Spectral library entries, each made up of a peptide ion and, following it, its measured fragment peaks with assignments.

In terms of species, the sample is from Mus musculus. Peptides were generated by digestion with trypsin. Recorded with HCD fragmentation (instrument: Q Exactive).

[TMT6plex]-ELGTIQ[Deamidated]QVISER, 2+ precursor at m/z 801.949
101.071/9 immonium Q
102.056/11 immonium E
110.072/18
116.071/4
120.081/19
136.076/18
147.113/3
157.108/4 y1-H2O
158.093/8 y1-NH3
173.149/4
175.119/43 y1
176.160/8
179.082/4
183.113/3
186.153/5
188.160/13
207.077/8
217.082/3 SE internal
230.171/100 intact tag
240.098/4
247.197/18
248.181/9
258.109/4 Q[Deamidated]Q internal
287.136/3 y2-NH3
288.203/3
299.062/5
306.145/4
315.260/3
331.219/27 a1
359.213/44 b1
371.194/3 IQ[Deamidated]Q internal
376.276/30
391.194/3 y3
417.246/3
444.302/4 a2
458.281/3
472.297/20 b2
489.360/3
529.319/9 b3
586.337/3
602.370/8 a4
612.355/9 b4-H2O
630.366/21 b4
690.868/3
714.382/3 y6-NH3
731.403/13 y6
743.449/14 b5
793.443/4
860.448/4 y7
872.493/11 b6
973.528/3 y8
1000.551/20 b7
1074.589/3
1099.614/8 b8
1131.600/12 y10
1244.684/11 y11
1258.717/3
1373.738/3
1428.734/3
1429.752/4
1444.756/3
1445.766/17
1447.772/15
1590.729/3
Confidence: 99%

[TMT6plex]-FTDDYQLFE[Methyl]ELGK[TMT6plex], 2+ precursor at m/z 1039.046
101.071/3 immonium Q
110.072/5
120.081/11 immonium F
136.076/14 immonium Y
145.076/5
158.056/3
173.149/4
175.119/8
176.160/4
186.153/6
188.160/12
208.958/4
209.956/5
211.957/3
229.093/3
230.170/100 intact tag
230.182/2
240.097/2
241.082/2
263.139/2
288.203/4
292.129/3 YQ internal
329.238/3
332.109/3 TDD internal
347.135/3
349.244/12 a1
376.276/24 y1
377.238/18 b1
433.297/28 y2
450.291/4 a2
458.281/3
473.329/5
478.286/7 b2
495.313/1
546.381/19 y3
550.337/1
558.851/4
586.340/4
593.313/24 b3
636.355/1
657.411/3 y4-H2O
675.423/8 y4
690.330/3 b4-H2O
699.424/3
708.340/40 b4
770.458/4
818.486/7 y5
841.499/7
843.408/3 a5
871.404/7 b5
888.426/4
965.549/8 y6
971.467/4 a6
999.460/15 b6
1031.039/1
1078.634/4 y7
1085.550/1
1112.547/6 b7
1259.603/3 b8
1260.612/3 b8 13C
1369.756/1 y9
1370.759/1 y9 13C
1485.781/2
1532.709/3
Confidence: 90%

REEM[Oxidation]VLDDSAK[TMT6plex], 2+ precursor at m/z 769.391
112.087/5 immonium R-NH3
116.071/4
142.086/5
144.102/6
157.109/5
158.118/73
170.118/4
172.133/4
184.133/10
186.076/24
188.128/20
188.160/4
200.128/7
202.144/7
212.129/3
218.139/4
227.103/4
230.139/6
230.170/34 intact tag
241.130/17
244.155/6
262.165/6
269.125/9 b2-NH3
286.152/8 b2
317.171/4
329.171/8
347.218/3
370.173/5
373.198/11
375.250/12
376.276/19 y1
377.192/8
387.199/14 a3
398.168/8 b3-NH3
415.194/12 b3
447.314/11 y2
481.206/7
498.230/4 b4-CH4SO
534.345/62 y3
543.289/14
562.370/5
580.273/5
649.372/40 y4
694.373/9
702.351/5
710.381/4 b6-CH4SO
716.868/3
728.387/5
728.878/26
737.391/100 parent-CH4SO++
764.399/7 y5
808.384/10
818.410/6
825.411/35 b7-CH4SO
877.484/8 y6
923.411/10
940.437/32 b8-CH4SO
976.551/5 y7
1059.583/6 y8-CH4SO
1116.514/3
1298.615/5
1301.623/5
1316.649/12
1318.659/14
Confidence: 99%